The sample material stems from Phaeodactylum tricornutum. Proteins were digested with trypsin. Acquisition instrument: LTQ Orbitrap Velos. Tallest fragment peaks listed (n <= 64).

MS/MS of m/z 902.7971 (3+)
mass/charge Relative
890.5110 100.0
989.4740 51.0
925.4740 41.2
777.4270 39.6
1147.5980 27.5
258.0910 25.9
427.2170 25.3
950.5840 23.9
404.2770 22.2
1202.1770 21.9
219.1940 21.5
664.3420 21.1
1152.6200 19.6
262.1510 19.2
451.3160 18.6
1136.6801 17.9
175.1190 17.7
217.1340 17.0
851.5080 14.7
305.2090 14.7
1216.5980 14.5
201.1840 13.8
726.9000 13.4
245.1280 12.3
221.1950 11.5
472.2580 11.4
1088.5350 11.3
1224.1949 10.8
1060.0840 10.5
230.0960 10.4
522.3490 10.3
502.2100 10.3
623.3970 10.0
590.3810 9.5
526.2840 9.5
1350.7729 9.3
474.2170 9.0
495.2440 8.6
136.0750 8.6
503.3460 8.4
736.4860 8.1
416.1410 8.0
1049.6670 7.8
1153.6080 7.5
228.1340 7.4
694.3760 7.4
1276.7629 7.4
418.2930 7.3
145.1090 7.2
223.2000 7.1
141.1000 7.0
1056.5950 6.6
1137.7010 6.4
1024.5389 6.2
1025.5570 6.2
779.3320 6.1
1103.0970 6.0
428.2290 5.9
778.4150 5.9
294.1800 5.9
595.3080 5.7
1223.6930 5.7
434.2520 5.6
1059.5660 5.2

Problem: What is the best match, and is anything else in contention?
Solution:
* [iTRAQ8plex]-ETEIIPC[Carbamidomethyl]PFVQVPLNVM[Oxidation]EDR (confident)

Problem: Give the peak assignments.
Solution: {"y1": 175.12, "whole tag": 305.21, "b1": 434.25, "y8++": 495.24, "int PC[Carbamidomethyl]PF": 502.21, "b3": 664.34, "b4": 777.43, "y6": 779.33, "b5": 890.51, "y8-CH4SO": 925.47, "y8": 989.47, "y9-CH4SO": 1024.54, "y9": 1088.54, "b7": 1147.60, "y10": 1216.60}

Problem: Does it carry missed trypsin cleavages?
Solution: None were missed.

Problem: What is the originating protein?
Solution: Mg-protoporphyrin IX chelatase (PHATRDRAFT_50740, B7FTA2), residues 185 to 204.

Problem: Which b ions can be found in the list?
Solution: b1, b3, b4, b5 and b7.

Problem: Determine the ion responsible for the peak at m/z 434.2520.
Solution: The identity of the m/z 434.2520 peak is b1: the first residue (E), charge 1+.